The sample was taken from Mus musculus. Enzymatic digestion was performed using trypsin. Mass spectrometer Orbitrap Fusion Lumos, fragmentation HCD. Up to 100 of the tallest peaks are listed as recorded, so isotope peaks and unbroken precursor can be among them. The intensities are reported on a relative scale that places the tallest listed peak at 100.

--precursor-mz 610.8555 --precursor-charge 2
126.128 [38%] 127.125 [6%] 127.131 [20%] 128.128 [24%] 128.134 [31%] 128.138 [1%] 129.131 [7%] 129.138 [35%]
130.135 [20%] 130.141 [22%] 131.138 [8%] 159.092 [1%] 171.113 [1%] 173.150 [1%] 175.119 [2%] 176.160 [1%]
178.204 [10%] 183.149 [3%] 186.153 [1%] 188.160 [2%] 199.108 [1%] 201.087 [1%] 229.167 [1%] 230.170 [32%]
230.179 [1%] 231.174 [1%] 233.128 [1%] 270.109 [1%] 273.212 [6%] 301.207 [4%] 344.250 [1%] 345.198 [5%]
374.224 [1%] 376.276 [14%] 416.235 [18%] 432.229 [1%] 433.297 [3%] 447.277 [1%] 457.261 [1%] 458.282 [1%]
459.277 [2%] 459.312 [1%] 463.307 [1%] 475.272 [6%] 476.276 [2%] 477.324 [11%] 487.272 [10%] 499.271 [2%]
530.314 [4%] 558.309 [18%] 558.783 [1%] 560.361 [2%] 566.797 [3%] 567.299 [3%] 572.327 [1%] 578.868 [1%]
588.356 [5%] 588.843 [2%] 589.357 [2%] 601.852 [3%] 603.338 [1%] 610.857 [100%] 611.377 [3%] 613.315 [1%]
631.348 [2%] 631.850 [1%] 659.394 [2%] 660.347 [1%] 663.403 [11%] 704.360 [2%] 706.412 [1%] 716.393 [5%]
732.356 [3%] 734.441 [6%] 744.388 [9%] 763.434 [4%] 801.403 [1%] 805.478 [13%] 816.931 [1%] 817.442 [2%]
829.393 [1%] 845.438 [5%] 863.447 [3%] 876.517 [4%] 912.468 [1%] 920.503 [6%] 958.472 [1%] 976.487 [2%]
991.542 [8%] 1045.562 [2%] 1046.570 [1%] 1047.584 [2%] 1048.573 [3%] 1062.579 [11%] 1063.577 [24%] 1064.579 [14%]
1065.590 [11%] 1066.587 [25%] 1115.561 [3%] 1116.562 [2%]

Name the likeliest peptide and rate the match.
[TMT6plex]-ADAAWTK[TMT6plex]
Confidence: secure

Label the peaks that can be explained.
ion	m/z
tag reporter	126.128
tag reporter	127.125
tag reporter	127.131
tag reporter	128.128
tag reporter	128.134
tag reporter	128.138
tag reporter	129.131
tag reporter	129.138
tag reporter	130.135
tag reporter	130.141
tag reporter	131.138
imm W	159.092
whole tag	230.170
whole tag 13C	231.174
a1	273.212
b1	301.207
y1	376.276
b2	416.235
a3	459.277
y2-H2O	459.312
y2	477.324
b3	487.272
a4	530.314
b4	558.309
p-H2O^2	601.852
p^2	610.857
y3	663.403
a5	716.393
y4	734.441
b5	744.388
y5	805.478
a6	817.442
b6	845.438
y6	920.503